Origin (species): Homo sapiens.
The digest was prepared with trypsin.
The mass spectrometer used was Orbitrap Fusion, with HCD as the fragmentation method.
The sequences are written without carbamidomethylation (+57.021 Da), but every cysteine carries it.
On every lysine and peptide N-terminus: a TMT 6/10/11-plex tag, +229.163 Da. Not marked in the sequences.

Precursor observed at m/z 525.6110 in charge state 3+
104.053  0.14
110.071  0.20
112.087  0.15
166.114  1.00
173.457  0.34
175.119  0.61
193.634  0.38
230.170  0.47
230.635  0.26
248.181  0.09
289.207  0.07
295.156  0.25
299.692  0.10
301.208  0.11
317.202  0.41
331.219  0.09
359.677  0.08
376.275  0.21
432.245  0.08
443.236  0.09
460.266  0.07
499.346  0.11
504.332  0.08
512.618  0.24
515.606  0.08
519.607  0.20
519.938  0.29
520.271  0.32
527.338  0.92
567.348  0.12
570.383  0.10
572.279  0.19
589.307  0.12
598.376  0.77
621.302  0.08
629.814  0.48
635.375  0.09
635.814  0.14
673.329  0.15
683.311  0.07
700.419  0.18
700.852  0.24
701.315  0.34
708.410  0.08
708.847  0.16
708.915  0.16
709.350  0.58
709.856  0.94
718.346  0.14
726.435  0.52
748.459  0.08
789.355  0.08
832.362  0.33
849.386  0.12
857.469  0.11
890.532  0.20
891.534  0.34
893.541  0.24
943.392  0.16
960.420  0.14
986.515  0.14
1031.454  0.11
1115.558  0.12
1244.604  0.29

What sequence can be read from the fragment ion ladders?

The neutral mass calculated from the precursor m/z 525.6110 and charge 3+ is 1573.811 Da.

The y series is read from the C-terminus and starts from water plus a proton (19.018):
y1 175.119: +156.101 = R
y2 331.219: +156.100 = R
y3 460.266: +129.047 = E
y4 589.307: +129.041 = E
y5 718.346: +129.039 = E
y6 849.386: +131.040 = M
Taking the last y ion from MH+ leaves 725.43 = an unassigned stretch

b-ion series, N-terminus onward, starting at 1.007 (a proton):
b1 317.202: +316.195 = S with the terminal +229.16
b3 527.338: +210.136 = a gap, perhaps L/I + P
b4 598.376: +71.038 = A
b5 726.435: +128.059 = Q
b6 857.469: +131.034 = M
b7 986.515: +129.046 = E
b8 1115.558: +129.043 = E
b9 1244.604: +129.046 = E
(MH+ - H2O) less the final b ion: 312.20 = maybe R + R

Putting the steps together: S[210.136 Da]AQMEEERR. This is not a full sequence.

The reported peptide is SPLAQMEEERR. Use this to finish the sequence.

The gap of 210.136 is PL, calculated 210.137.
The whole peptide comes to 1573.809 Da, against 1573.811 measured.

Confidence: 0.99
Peak assignments: 175.119 (y1); 331.219 (y2); 166.114 (y2^2+); 460.266 (y3); 230.635 (y3^2+); 589.307 (y4); 295.156 (y4^2+); 718.346 (y5); 359.677 (y5^2+); 849.386 (y6); 629.814 (y10^2+); 317.202 (b1); 527.338 (b3); 598.376 (b4); 726.435 (b5); 857.469 (b6); 986.515 (b7); 1115.558 (b8); 1244.604 (b9); 700.852 (b10^2+); 443.236 (y3-17); 572.279 (y4-17); 701.315 (y5-17); 832.362 (y6-17); 960.420 (y7-17); 1031.454 (y8-17); 621.302 (y10-17^2+); 289.207 (a1); 499.346 (a3); 570.383 (a4); 519.607 (prec-18^3+); 519.938 (prec-17^3+); 104.053 (M immonium); 112.087 (R-17 immonium); 230.170 (whole tag); 520.271 (prec-17^3+ iso1)